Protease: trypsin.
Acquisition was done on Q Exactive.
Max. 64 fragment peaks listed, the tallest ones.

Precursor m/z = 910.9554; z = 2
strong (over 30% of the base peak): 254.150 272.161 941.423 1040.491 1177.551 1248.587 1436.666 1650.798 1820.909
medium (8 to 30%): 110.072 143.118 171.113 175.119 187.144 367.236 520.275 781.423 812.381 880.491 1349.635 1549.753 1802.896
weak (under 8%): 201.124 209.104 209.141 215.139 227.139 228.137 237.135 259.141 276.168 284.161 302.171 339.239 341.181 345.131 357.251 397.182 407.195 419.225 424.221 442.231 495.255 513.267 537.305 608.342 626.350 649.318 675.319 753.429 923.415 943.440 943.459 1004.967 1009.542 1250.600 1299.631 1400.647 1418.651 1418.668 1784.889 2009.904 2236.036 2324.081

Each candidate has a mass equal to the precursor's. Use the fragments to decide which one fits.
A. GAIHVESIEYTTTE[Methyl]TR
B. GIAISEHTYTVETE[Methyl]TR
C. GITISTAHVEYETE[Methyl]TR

C, peptide GITISTAHVEYETE[Methyl]TR. Per candidate, the matched b and y ions number 4 for A, 8 for B and 20 for C.

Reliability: 90%
Ion assignments:
175.119: y1
276.168: y2
419.225: y3
520.275: y4
649.318: y5
812.381: y6
941.423: y7
1040.491: y8
1177.551: y9
1248.587: y10
1349.635: y11
675.319: y11 2+
1436.666: y12
1549.753: y13
1650.798: y14
171.113: b2
272.161: b3
781.423: b8
880.491: b9
1009.542: b10
259.141: y2-NH3
923.415: y7-H2O
1418.651: y12-H2O
254.150: b3-H2O
367.236: b4-H2O
626.350: b7-H2O
143.118: a2
753.429: a8
1820.909: p
187.144: internal IT-CO
201.124: internal IS
209.104: internal AH
209.141: internal HV-CO
215.139: internal IT
237.135: internal HV
284.161: internal TIS-H2O
302.171: internal TIS
397.182: internal STAH
110.072: H immonium